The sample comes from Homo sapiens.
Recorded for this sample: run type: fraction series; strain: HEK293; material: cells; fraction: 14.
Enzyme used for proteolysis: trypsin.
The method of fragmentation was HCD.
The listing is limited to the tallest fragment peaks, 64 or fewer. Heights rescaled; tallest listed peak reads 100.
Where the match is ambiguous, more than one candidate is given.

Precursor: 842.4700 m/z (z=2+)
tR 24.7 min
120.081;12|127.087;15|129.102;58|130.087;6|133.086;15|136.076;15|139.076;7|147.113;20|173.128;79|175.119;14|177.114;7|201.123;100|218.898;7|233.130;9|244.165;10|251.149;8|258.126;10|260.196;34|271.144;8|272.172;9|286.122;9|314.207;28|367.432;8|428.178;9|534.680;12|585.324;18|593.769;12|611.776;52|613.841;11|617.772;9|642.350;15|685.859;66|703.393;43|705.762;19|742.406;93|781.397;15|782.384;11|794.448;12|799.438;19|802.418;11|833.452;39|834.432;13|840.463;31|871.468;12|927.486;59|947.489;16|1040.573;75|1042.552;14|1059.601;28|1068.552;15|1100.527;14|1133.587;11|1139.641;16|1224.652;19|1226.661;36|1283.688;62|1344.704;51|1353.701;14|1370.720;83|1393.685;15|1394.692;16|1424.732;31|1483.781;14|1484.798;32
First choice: SILSGSVLSHSNLEIK (near certain)
Matched intensity: 62%; Backbone bonds with an ion: 12 of 15; Source protein: 1-phosphatidylinositol 4,5-bisphosphate phosphodiesterase eta-1 (PLCH1, Q4KWH8); Species: Homo sapiens; Order not fixed by the main ion series: S1-I2, N12-E14
Assigned peaks: [(147.11, "y1"), (260.20, "y2"), (703.39, "y6"), (840.46, "y7"), (927.49, "y8"), (1040.57, "y9"), (1139.64, "y10"), (1226.66, "y11"), (613.84, "y11++"), (1283.69, "y12"), (642.35, "y12++"), (1370.72, "y13"), (685.86, "y13++"), (742.41, "y14++"), (201.12, "b2"), (314.21, "b3"), (1068.55, "b11"), (1424.73, "b14"), (129.10, "y1-H2O"), (130.09, "y1-NH3"), (1353.70, "y13-NH3"), (173.13, "a2"), (833.45, "precursor-H2O++")]